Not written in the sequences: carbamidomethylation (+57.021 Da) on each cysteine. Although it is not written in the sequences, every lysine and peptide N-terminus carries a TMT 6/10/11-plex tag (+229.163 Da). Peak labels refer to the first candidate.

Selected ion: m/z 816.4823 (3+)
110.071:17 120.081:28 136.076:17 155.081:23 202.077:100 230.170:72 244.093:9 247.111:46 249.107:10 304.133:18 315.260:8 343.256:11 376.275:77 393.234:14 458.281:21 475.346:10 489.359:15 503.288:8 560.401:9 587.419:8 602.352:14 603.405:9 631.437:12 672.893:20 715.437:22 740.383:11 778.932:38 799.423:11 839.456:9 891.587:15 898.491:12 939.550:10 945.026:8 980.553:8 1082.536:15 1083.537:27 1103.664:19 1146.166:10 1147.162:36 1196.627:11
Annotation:
- 376.275: y1 +K
- 489.359: y2 +I
- 560.401: y3 +A
- 631.437: y4 +A
- 891.587: y6 +IF
- 1103.664: y8 +PD
- 343.256: b1 +I
- 458.281: b2 +D
- 672.893: b8 2+
- 778.932: b10 2+ +PD
- 315.260: a1
- 120.081: imm F
- 230.170: cleaved tag
Putative peptide: IDLSAEKEPDIFAAIK - 99%
Calculated mass: 2446.4292 Da | Precursor error: -1.7 ppm | Intensity explained: 41% | From protein: Phosphoenolpyruvate carboxykinase (ATP) (pckA, A0A411DR61) | Protein positions: 285-300 | Termini: one end was not made by the enzyme

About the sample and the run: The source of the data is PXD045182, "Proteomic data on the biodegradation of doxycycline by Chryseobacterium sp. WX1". The sample under study is from Chryseobacterium sp. P567. The sample: strain: WX1; material: cells; time: 24 h; medium: doxycycline degradation medium. Protease: trypsin. Measured on Orbitrap Exploris 480 (HCD).